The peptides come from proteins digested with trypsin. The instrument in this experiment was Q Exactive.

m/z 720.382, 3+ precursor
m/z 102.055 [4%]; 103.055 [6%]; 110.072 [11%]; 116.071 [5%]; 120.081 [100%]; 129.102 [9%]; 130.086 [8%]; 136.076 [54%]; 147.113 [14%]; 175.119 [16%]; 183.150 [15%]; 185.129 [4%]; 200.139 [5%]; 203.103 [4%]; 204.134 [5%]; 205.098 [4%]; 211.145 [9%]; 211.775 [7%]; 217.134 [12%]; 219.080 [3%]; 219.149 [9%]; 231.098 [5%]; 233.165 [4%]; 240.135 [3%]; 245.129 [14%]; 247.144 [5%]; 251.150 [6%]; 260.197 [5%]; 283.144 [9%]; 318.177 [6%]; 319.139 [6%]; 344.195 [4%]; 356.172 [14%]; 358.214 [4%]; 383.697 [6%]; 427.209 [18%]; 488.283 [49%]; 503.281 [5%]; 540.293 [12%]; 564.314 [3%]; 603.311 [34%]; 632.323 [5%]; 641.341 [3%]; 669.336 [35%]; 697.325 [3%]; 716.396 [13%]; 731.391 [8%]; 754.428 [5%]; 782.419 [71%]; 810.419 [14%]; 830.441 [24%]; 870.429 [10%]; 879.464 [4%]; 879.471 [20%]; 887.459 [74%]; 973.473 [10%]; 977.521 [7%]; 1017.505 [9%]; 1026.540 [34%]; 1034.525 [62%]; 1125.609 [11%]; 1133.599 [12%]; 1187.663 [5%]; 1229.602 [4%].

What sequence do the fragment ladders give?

With a charge of 3+, the precursor at m/z 720.382 amounts to 2158.124 Da as a neutral molecule.

y ladder, read from the C-terminal end, beginning with water plus a proton (19.018):
y1 175.119: +156.101 = R
y2 318.177: +143.058 = E(+14.02)
y4 488.283: +170.106 = a gap that fits A + V, or G + L/I (order open)
y5 603.311: +115.028 = D
y6 716.396: +113.085 = L/I
y7 830.441: +114.045 = N
y8 887.459: +57.018 = G
y9 1034.525: +147.066 = F
y10 1133.599: +99.074 = V
Remaining mass between the last y ion and MH+: 1025.53 = a gap, not read here

The b ladder begins at 1.007 (a proton) and is read from the N-terminus:
b? 356.172: +355.165 = a gap, not read here
b? 427.209: +71.037 = A
b? 540.293: +113.084 = L/I
b? 669.336: +129.043 = E
b? 782.419: +113.083 = L/I
b? 879.471: +97.052 = P
b? 1026.540: +147.069 = F
b? 1125.609: +99.069 = V

Combined: [355.165]ALELPFVFGNLD[170.106]E(+14.02)R. These steps give only the mass of each gap. Mass does not tell L from I, so L stands for either.

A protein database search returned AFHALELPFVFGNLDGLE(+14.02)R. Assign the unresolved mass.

355.165 Da is AFH, whose residues add up to 355.164.
170.106 Da is GL, whose residues add up to 170.106.
Calculated mass 2158.121 Da; observed 2158.124 Da.

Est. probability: 90%
Ion assignments: 102.055 (imm(E)); 110.072 (imm(H)); 120.081 (imm(F)); 175.119 (y_1); 183.150 (LP-CO internal); 185.129 (AL internal); 205.098 (FG internal); 211.145 (LP internal); 217.134 (PF-CO internal); 219.149 (FV-CO internal); 245.129 (PF internal); 247.144 (FV internal); 318.177 (y_2); 319.139 (FGN internal); 344.195 (PFV internal); 356.172 (b_3); 358.214 (LPF internal); 427.209 (b_4); 488.283 (y_4); 540.293 (b_5); 603.311 (y_5); 632.323 (y_11-NH3²⁺); 641.341 (a_6); 669.336 (b_6); 716.396 (y_6); 754.428 (a_7); 782.419 (b_7); 810.419 (y_14²⁺); 830.441 (y_7); 870.429 (y_8-NH3); 879.471 (b_8); 887.459 (y_8); 1017.505 (y_9-NH3); 1026.540 (b_9); 1034.525 (y_9); 1125.609 (b_10); 1133.599 (y_10)